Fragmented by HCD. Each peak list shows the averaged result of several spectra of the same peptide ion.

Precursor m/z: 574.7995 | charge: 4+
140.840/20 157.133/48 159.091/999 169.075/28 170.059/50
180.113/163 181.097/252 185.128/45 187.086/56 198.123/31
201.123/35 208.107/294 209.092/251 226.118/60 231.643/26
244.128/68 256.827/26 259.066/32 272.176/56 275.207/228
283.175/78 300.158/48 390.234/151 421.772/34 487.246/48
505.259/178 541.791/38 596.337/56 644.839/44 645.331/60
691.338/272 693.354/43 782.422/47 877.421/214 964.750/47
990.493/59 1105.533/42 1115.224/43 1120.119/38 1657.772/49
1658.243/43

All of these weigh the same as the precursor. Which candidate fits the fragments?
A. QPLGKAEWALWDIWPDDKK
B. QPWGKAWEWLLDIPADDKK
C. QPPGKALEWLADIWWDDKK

C. Matched ions (b and y): 4 for A, 4 for B and 10 for C.

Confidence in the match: very strong
Explained peaks: Imm-W 159.091, b2-H2O 208.107, y5 691.338, b2-NH3 209.092, y2 275.207, y6 877.421, y4 505.259, y3 390.234, internal-PGK 283.175, y4-H2O 2+ 244.128, b2 226.118, y10 2+ 645.331, y7 990.493, b11 2+ 596.337, internal-LAD 300.158, internal-AL-CO 157.133, y4-H2O 487.246, internal-AL 185.128, b12-H2O 2+ 644.839, y8 1105.533, a2 198.123